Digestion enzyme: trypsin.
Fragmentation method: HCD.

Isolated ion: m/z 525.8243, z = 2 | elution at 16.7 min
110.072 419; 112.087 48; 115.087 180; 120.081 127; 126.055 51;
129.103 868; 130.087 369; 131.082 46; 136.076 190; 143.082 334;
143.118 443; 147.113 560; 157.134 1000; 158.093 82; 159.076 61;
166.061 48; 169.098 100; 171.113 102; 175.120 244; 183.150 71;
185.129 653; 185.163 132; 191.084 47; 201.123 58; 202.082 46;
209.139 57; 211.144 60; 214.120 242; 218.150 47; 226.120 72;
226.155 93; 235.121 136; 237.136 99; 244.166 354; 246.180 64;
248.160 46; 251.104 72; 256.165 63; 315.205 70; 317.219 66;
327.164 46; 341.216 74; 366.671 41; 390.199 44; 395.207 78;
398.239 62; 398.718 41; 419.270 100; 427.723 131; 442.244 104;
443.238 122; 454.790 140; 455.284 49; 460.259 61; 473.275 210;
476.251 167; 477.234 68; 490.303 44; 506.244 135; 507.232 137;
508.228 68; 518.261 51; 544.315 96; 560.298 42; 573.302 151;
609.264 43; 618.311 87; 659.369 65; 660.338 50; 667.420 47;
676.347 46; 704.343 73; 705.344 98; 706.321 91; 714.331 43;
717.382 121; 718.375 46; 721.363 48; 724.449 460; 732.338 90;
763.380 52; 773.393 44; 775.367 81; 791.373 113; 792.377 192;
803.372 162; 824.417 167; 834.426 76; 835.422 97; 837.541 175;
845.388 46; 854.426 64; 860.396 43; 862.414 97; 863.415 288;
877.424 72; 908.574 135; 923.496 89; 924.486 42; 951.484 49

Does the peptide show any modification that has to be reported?
The answer is no.

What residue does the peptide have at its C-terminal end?
Lysine, written K.

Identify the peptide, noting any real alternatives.
AAALGLRPGPK (99%)

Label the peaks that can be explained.
112.087 = imm R-NH3, 115.087 = a2, 129.103 = y1-H2O, 130.087 = y1-NH3, 143.082 = b2, 147.113 = y1, 214.120 = b3, 226.155 = y2-H2O, 244.166 = y2, 256.165 = int AAL, 398.239 = y4, 419.270 = y8 2+, 454.790 = y9 2+, 490.303 = y10 2+, 724.449 = y7, 837.541 = y8, 908.574 = y9